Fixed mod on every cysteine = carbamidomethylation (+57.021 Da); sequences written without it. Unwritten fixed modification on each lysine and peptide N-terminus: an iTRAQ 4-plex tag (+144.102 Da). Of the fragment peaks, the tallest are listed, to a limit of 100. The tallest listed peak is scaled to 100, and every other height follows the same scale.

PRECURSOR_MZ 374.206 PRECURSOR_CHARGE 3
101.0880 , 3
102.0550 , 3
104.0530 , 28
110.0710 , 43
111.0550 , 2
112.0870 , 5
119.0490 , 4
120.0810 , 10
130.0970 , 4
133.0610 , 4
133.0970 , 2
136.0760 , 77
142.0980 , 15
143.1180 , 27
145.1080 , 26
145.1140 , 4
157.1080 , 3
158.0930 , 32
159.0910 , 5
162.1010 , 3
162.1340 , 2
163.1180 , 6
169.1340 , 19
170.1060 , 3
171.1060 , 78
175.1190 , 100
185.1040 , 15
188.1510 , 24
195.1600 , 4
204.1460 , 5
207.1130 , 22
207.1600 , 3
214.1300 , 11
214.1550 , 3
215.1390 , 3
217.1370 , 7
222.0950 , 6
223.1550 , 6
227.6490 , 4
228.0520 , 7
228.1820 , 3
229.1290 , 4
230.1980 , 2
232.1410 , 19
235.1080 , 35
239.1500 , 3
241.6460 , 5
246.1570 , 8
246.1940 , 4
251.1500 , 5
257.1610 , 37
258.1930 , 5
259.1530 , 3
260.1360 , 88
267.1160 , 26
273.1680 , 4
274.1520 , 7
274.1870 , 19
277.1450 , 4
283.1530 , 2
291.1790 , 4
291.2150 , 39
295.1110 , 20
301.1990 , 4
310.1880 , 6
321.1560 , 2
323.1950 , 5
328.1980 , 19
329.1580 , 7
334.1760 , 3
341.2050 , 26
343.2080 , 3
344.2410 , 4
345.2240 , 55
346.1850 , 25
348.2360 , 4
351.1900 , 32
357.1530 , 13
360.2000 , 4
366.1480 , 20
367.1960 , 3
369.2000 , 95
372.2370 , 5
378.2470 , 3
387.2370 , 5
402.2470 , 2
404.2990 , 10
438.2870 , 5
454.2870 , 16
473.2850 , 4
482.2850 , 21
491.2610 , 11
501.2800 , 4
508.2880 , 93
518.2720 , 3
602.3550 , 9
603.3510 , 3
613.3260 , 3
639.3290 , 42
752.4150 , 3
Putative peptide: SHLMYAVR
Probability correct: 0.99
Modified residues: only the fixed ones; Molecular formula: C47[13C]3H81N14[15N]O12S; Theoretical neutral mass: 1119.5981 Da; Intensity explained: 63%; Residues whose order the peaks leave open: none
Labelled peaks: 175.1190 [y1] | 274.1870 [y2] | 345.2240 [y3] | 508.2880 [y4] | 639.3290 [y5] | 752.4150 [y6] | 232.1410 [b1] | 369.2000 [b2] | 185.1040 [b2^2] | 482.2850 [b3] | 241.6460 [b3^2] | 613.3260 [b4] | 157.1080 [y1-18] | 158.0930 [y1-17] | 257.1610 [y2-17] | 328.1980 [y3-17] | 491.2610 [y4-17] | 351.1900 [b2-18] | 204.1460 [a1] | 341.2050 [a2] | 454.2870 [a3] | 207.1130 [int. YA-28] | 223.1550 [int. HL-28] | 235.1080 [int. YA] | 251.1500 [int. HL] | 267.1160 [int. MY-28] | 295.1110 [int. MY] | 334.1760 [int. YAV] | 366.1480 [int. MYA] | 104.0530 [imm. M] | 110.0710 [imm. H] | 112.0870 [imm. R-17] | 136.0760 [imm. Y] | 145.1080 [cleaved tag]

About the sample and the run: Sample species: Mus musculus. Experimental condition: material: sperm; itraq mix: Cmtm4 knockout and wild type. The protease here was trypsin. The mass spectrometer used for acquisition was Q Exactive.